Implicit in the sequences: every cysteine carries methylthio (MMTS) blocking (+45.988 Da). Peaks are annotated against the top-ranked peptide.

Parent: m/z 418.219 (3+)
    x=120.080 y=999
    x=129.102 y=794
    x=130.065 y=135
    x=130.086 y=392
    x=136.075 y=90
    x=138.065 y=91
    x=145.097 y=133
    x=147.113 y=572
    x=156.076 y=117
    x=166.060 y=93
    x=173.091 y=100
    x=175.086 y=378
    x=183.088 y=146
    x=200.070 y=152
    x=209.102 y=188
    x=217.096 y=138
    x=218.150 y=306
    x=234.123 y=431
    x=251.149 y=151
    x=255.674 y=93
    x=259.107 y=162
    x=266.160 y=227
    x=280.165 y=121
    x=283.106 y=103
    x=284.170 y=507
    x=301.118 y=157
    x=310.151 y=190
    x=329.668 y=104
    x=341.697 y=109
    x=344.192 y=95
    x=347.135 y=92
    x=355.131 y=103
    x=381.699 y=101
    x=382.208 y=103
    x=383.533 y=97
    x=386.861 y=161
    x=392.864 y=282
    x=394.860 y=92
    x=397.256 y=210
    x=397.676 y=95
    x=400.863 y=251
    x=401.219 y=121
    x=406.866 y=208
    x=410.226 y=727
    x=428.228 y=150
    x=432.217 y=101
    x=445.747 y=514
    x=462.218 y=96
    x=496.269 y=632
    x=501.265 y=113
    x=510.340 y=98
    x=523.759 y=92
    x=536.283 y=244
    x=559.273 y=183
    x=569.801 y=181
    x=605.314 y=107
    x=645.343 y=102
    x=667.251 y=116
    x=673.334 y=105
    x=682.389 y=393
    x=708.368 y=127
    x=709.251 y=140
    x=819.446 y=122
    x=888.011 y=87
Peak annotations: 147.113 -> y1 +K, 284.170 -> y2 +H, 397.256 -> y3 +I, 510.340 -> y4 +I, 255.674 -> y4^2, 682.389 -> y6 +GD, 341.697 -> y6^2, 819.446 -> y7 +H, 410.226 -> y7^2, 445.747 -> y8^2 +A, 496.269 -> y9^2 +T, 569.801 -> y10^2 +F, 129.102 -> y1-18, 130.086 -> y1-17, 266.160 -> y2-18, 401.219 -> y7-18^2, 234.123 -> a2, 145.097 -> TA-28 internal, 173.091 -> TA internal, 209.102 -> AH internal, 251.149 -> IH internal, 310.151 -> TAH internal, 120.080 -> imm F
Proposed peptides: {"NFTAHGDIIHK": "99%"}
Modifications: none
Chemical formula: C56H85N17O16
Explained intensity: 58%
Bond coverage: 9 of 10
Neutral mass: 1251.635 Da
Order not fixed by the main ion series: G6-D7

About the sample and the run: The sample was digested using trypsin. Spectra were acquired by HCD fragmentation.